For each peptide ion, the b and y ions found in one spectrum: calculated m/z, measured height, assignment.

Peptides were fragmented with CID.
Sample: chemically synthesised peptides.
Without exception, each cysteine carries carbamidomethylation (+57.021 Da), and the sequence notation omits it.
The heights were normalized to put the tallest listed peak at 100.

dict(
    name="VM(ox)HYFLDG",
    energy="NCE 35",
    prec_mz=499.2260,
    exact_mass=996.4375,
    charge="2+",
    mz_array=[191.066, 247.111, 304.150, 347.655, 376.174, 384.170, 404.197, 449.692, 451.219, 461.710, 547.233, 614.282, 694.302, 751.341, 807.386],
    intensity_array=[13, 2, 4, 3, 2, 3, 8, 6, 2, 100, 3, 2, 13, 4, 38],
    ion=["y2", "b2", "y3", "b5 2+", "y6 2+", "b3", "b6 2+", "y7 2+", "y4", "b7 2+", "b4", "y5", "b5", "y6", "b6"]
)

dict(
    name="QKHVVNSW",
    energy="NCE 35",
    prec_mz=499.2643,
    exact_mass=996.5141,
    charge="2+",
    mz_array=[205.097, 292.129, 397.219, 406.172, 741.368],
    intensity_array=[67, 100, 67, 67, 100],
    ion=["y1", "y2", "b7 2+", "y3", "y6"]
)

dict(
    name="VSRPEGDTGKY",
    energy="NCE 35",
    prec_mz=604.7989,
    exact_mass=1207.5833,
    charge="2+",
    mz_array=[182.081, 187.108, 285.156, 310.176, 313.666, 343.209, 367.198, 421.704, 440.262, 450.215, 468.245, 511.749, 514.262, 555.265, 569.304, 583.272, 626.326, 640.294, 741.353, 842.400, 866.389, 899.422, 1022.490, 1027.517],
    intensity_array=[4, 1, 1, 12, 4, 16, 4, 4, 7, 7, 65, 6, 77, 14, 26, 6, 3, 12, 100, 32, 10, 71, 1, 9],
    ion=["y1", "b2", "b5 2+", "y2", "b6 2+", "b3", "y3", "b8 2+", "b4", "b9 2+", "y4", "y9 2+", "b10 2+", "y10 2+", "b5", "y5", "b6", "y6", "b7", "b8", "y8", "b9", "y9", "b10"]
)

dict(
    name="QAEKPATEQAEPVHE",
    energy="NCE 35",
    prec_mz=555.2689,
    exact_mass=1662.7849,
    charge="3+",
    mz_array=[241.124, 285.119, 305.645, 341.164, 405.193, 428.214, 469.714, 481.241, 492.243, 520.238, 527.762, 592.283, 604.283, 610.283, 668.331, 681.320, 726.378, 732.852, 768.370, 809.379, 855.421],
    intensity_array=[12, 19, 8, 62, 27, 12, 15, 100, 15, 15, 27, 38, 23, 58, 46, 92, 8, 27, 8, 19, 8],
    ion=["y4 2+", "y2", "y5 2+", "y6 2+", "y7 2+", "b8 2+", "y8 2+", "y4", "b9 2+", "y9 2+", "b10 2+", "b11 2+", "y11 2+", "y5", "y12 2+", "y6", "b7", "y13 2+", "y14 2+", "y7", "b8"]
)

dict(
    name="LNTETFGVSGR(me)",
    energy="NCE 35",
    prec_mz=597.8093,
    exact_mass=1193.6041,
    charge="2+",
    mz_array=[189.135, 228.134, 246.156, 329.182, 333.188, 369.201, 432.257, 433.722, 458.225, 484.246, 489.278, 541.267, 559.272, 636.346, 706.341, 737.394, 763.362, 862.430, 866.437, 949.463, 967.484, 1006.484, 1081.527],
    intensity_array=[4, 25, 13, 13, 95, 1, 24, 2, 20, 10, 100, 29, 16, 58, 26, 77, 7, 38, 32, 18, 94, 2, 3],
    ion=["y1", "b2", "y2", "b3", "y3", "y7 2+", "y4", "y8 2+", "b4", "y9 2+", "y5", "y10 2+", "b5", "y6", "b6", "y7", "b7", "b8", "y8", "b9", "y9", "b10", "y10"]
)

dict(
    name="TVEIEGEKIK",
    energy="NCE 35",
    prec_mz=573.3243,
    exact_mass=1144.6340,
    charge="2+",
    mz_array=[201.123, 260.197, 330.166, 388.292, 408.745, 443.250, 443.729, 473.266, 500.271, 517.334, 522.800, 629.314, 703.398, 758.357, 816.483, 886.452, 945.525, 999.536],
    intensity_array=[23, 17, 26, 12, 4, 14, 14, 60, 6, 5, 20, 1, 55, 6, 56, 30, 100, 24],
    ion=["b2", "y2", "b3", "y3", "y7 2+", "b4", "b8 2+", "y8 2+", "b9 2+", "y4", "y9 2+", "b6", "y6", "b7", "y7", "b8", "y8", "b9"]
)